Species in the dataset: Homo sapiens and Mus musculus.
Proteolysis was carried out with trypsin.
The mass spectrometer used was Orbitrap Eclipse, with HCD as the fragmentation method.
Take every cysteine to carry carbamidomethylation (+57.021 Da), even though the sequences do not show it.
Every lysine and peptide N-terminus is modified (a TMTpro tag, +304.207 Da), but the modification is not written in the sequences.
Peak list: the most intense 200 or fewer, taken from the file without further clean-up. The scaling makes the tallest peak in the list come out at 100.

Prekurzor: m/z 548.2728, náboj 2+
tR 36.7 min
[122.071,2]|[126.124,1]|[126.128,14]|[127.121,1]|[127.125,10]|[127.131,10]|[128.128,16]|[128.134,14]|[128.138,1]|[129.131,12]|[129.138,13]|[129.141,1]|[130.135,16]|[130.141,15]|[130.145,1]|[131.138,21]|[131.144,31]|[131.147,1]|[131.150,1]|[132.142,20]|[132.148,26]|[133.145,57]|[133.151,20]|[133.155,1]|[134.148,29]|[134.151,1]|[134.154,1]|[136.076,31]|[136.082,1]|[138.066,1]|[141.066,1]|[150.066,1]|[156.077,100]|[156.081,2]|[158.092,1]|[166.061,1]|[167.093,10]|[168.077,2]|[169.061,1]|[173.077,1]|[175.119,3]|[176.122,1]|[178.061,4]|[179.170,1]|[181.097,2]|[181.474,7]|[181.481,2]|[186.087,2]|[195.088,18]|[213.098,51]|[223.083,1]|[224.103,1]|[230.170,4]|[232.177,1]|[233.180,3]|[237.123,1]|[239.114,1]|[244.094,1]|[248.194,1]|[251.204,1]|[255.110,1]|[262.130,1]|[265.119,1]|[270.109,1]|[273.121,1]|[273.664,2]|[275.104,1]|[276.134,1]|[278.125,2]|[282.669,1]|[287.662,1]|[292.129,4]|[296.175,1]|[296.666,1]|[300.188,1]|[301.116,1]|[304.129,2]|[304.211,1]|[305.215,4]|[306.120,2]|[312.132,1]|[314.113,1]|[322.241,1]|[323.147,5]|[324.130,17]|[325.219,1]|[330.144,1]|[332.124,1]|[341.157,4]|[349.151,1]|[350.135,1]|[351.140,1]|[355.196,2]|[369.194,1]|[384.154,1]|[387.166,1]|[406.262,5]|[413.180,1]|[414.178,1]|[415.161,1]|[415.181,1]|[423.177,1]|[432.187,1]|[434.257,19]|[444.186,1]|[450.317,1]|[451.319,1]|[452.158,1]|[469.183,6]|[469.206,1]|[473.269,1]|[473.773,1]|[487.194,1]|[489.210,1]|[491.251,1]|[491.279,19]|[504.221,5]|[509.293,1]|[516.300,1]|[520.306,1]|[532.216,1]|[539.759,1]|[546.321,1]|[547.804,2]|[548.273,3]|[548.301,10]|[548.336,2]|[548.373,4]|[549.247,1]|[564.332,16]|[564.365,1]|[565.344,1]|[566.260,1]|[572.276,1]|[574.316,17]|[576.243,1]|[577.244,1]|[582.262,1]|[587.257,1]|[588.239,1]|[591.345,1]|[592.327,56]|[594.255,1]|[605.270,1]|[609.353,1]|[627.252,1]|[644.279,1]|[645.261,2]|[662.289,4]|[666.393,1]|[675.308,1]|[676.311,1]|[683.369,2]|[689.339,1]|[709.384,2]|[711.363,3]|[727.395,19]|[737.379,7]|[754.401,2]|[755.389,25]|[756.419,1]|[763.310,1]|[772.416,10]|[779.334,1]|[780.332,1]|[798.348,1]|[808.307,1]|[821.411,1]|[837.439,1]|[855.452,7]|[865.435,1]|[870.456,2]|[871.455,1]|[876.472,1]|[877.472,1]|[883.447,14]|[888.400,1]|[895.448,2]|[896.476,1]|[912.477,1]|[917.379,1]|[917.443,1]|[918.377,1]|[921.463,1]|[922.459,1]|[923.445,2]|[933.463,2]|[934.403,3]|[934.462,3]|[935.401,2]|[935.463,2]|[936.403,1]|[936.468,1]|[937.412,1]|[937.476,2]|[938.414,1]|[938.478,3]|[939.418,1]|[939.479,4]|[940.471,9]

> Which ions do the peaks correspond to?
126.124 is reporter ion | 126.128 is reporter ion | 127.121 is reporter ion | 127.125 is reporter ion | 127.131 is reporter ion | 128.128 is reporter ion | 128.134 is reporter ion | 128.138 is reporter ion | 129.131 is reporter ion | 129.138 is reporter ion | 129.141 is reporter ion | 130.135 is reporter ion | 130.141 is reporter ion | 130.145 is reporter ion | 131.138 is reporter ion | 131.144 is reporter ion | 131.147 is reporter ion | 131.150 is reporter ion | 132.142 is reporter ion | 132.148 is reporter ion | 133.145 is reporter ion | 133.151 is reporter ion | 133.155 is reporter ion | 134.148 is reporter ion | 134.151 is reporter ion | 134.154 is reporter ion | 136.076 is imm. Y | 138.066 is y1-H2O | 156.077 is y1 | 158.092 is int(QG-CO) | 186.087 is int(QG) | 195.088 is y2-H2O | 213.098 is y2 | 237.123 is int(TY-CO) | 265.119 is int(TY) | 292.129 is int(YQ) | 305.215 is cleaved tag | 323.147 is y3-H2O | 324.130 is y3-NH3 | 341.157 is y3 | 349.151 is int(YQG) | 406.262 is a1 | 434.257 is b1 | 473.269 is b2-H2O | 487.194 is y4-NH3 | 491.279 is b2 | 504.221 is y4 | 539.759 is precursor-NH3(2+) | 548.273 is precursor(2+) | 564.332 is a3 | 574.316 is b3-H2O | 587.257 is y5-H2O | 588.239 is y5-NH3 | 592.327 is b3 | 605.270 is y5 | 644.279 is y6-H2O | 645.261 is y6-NH3 | 662.289 is y6 | 727.395 is a4 | 737.379 is b4-H2O | 755.389 is b4 | 855.452 is a5 | 865.435 is b5-H2O | 883.447 is b5 | 912.477 is a6 | 922.459 is b6-H2O | 923.445 is b6-NH3 | 940.471 is b6

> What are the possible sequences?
{"EGTYQGH": "99%"}

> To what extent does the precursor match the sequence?
m/z calculated: 548.2731. Resulting error: -0.6 ppm.

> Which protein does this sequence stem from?
Cytochrome c oxidase subunit 3 (mt-Co3, P00416, Mus musculus), residues 64 to 70; number of other genes with the same peptide: 2.

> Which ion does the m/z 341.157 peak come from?
m/z 341.157 represents y3, namely the last 3 residues (QGH), charge 1+.

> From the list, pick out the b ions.
b1, b2, b3, b4, b5 and b6.